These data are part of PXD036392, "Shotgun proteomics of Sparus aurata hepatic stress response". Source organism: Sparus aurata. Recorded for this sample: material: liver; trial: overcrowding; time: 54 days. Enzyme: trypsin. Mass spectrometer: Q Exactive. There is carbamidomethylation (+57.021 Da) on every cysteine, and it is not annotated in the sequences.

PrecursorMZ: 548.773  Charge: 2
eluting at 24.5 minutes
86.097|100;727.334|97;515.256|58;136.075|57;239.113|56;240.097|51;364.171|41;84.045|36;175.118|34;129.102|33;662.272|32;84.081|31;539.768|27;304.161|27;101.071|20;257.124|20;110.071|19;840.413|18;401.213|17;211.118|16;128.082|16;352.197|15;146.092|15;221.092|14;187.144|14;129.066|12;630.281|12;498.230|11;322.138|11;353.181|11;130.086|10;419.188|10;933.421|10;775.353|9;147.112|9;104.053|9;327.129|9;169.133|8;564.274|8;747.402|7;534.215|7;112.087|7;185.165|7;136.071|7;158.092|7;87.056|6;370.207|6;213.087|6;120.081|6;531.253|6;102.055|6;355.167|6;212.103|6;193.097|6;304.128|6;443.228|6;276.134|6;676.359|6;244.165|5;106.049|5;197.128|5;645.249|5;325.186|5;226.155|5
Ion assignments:
* 175.118 = y1+
* 304.161 = y2+
* 401.213 = y3+
* 515.256 = y4+
* 630.281 = y5+
* 727.334 = y6+
* 364.171 = y6++
* 840.413 = y7+
* 257.124 = b2+
* 370.207 = b3+
* 158.092 = y1-NH3+
* 498.230 = y4-NH3+
* 355.167 = y6-H2O++
* 239.113 = b2-H2O+
* 240.097 = b2-NH3+
* 352.197 = b3-H2O+
* 353.181 = b3-NH3+
* 564.274 = b5-H2O+
* 101.071 = a1+
* 539.768 = parent-H2O++
* 212.103 = int NP
* 213.087 = int PD
* 327.129 = int PDN
* 84.045 = imm. E-H2O
* 86.097 = imm. L/I
* 87.056 = imm. N
* 102.055 = imm. E
* 112.087 = imm. R-NH3
Leading candidate: QQLPDNPER (confident, 99%)
Explained intensity: 62%
Bond coverage: 7 of 8
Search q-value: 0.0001
Precursor neutral mass: 1095.531 Da